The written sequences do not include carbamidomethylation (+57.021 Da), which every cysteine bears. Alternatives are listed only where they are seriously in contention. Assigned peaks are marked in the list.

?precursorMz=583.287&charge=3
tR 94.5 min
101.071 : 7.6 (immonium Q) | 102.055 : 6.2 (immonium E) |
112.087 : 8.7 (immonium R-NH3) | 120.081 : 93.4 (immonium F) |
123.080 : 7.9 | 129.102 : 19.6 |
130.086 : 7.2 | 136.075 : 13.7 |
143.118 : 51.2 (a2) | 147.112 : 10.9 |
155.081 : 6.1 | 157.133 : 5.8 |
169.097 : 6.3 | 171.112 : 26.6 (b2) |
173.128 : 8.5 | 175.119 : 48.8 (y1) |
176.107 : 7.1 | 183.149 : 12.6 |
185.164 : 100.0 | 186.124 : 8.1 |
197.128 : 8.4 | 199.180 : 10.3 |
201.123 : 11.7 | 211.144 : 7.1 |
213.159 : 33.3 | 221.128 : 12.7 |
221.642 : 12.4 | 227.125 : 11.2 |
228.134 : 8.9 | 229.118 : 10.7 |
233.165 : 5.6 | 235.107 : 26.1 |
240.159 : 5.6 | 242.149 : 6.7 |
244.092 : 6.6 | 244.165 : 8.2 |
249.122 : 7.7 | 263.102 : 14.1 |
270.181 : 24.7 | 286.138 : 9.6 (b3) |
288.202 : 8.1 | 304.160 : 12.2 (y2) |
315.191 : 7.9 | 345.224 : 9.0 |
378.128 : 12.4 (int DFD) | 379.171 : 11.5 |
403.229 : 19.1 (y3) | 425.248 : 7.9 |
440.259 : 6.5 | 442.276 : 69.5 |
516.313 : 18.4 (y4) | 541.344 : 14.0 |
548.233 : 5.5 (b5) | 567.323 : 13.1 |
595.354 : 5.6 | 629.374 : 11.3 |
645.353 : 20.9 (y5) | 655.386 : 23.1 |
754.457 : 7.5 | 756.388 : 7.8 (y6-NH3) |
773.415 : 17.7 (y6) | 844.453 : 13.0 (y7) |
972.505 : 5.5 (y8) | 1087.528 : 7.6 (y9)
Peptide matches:
1. GIDFDLDQAQEIVER - very high
Modified residues: none; Chemical formula: C75H118N20O28; Calculated monoisotopic mass: 1746.8424 Da; Backbone bonds with an ion: 12 of 14; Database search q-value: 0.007; Protein: Otoancorin (Otoa, A0A2B4SUC9); Taxon: Stylophora pistillata; Order not fixed by the main ion series: G1-I2, F4-D5

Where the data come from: Organism: Stylophora pistillata. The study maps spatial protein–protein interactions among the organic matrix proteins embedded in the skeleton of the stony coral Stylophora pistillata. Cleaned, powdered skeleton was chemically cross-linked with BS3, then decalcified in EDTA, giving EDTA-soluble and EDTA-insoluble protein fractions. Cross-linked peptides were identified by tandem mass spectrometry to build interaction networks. Sample conditions: material: skeleton (cleaned skeletal powder); treatment: BS3 cross-linking; extract: EDTA-insoluble skeletal organic matrix. Digestion was done with trypsin. Recorded on Q Exactive HF.